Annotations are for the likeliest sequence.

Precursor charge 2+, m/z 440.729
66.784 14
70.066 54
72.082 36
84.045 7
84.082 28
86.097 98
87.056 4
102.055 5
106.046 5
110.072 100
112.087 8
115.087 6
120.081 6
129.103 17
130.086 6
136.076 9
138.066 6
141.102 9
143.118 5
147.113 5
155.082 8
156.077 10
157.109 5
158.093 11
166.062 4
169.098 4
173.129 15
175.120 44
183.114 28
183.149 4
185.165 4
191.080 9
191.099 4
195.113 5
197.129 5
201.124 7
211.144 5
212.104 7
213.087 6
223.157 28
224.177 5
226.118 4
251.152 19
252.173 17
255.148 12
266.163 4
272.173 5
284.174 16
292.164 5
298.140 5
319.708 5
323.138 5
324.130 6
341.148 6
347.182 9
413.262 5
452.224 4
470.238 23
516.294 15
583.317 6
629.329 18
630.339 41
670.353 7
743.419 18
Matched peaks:
147.113: y1
284.174: y2
470.238: y4
583.317: y5
292.164: y5(2+)
670.353: y6
298.140: b3
129.103: y1-H2O
130.086: y1-NH3
266.163: y2-H2O
452.224: y4-H2O
84.045: a1
183.114: a2
324.130: internal-ADH
72.082: imm V
84.082: imm K-NH3
86.097: imm L/I
110.072: imm H
Proposed peptide: (-17.03)-QVSLADHK
Confidence in the match: very strong
Next best: nothing close
Modifications: cyclisation to pyroglutamate on the N-terminus | Elemental formula: C38H61N11O13 | Cleavages seen: 5 of 7 | Protein's organism: Streptomyces rimosus | Precursor neutral mass: 879.443 Da

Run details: Organism of origin: Streptomyces rimosus subsp. rimosus. Sample conditions: material: cells. Proteins were proteolysed with trypsin. For these measurements the instrument was Q Exactive HF. Multiply charged fragments may be listed at their singly charged m/z, since the data were charge-deconvoluted.